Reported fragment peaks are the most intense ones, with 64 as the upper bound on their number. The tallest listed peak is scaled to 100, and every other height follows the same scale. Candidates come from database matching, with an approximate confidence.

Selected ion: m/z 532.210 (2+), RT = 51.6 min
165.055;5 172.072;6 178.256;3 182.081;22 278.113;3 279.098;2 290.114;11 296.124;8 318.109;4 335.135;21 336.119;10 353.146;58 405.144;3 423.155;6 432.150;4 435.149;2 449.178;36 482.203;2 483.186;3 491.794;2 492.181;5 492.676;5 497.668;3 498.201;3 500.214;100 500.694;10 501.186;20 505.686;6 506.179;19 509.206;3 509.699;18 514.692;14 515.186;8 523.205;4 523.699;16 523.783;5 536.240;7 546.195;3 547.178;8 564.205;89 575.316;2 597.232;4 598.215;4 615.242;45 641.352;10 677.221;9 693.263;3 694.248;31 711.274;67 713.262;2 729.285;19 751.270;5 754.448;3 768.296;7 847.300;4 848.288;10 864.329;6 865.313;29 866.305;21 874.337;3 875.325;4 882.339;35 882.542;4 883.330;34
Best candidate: GNYNDFGNY [99%]
PTMs: none
Intensity explained: 72%
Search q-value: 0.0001
Residues the ladder does not order: G1-N2
Annotated peaks: [(172.072, "b2"), (182.081, "y1"), (278.113, "y2-H2O"), (279.098, "y2-NH3"), (296.124, "y2"), (318.109, "b3-NH3"), (335.135, "b3"), (336.119, "y3-NH3"), (353.146, "y3"), (432.150, "b4-NH3"), (449.178, "b4"), (482.203, "y4-H2O"), (483.186, "y4-NH3"), (500.214, "y4"), (523.205, "prec-H2O²⁺"), (523.699, "prec-NH3²⁺"), (546.195, "b5-H2O"), (547.178, "b5-NH3"), (564.205, "b5"), (597.232, "y5-H2O"), (598.215, "y5-NH3"), (615.242, "y5"), (693.263, "b6-H2O"), (694.248, "b6-NH3"), (711.274, "b6"), (729.285, "y6"), (751.270, "b7-NH3"), (768.296, "b7"), (864.329, "b8-H2O"), (865.313, "b8-NH3"), (874.337, "y7-H2O"), (875.325, "y7-NH3"), (882.339, "b8")]

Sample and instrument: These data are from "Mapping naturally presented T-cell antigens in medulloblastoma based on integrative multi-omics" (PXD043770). The sample comes from Homo sapiens. The sample: material: brain tumor tissue; clinical group: medulloblastoma; extract: HLA class I immunoprecipitation (W6/32). The samples were not digested with a protease. Measured on Orbitrap Fusion Lumos (CID).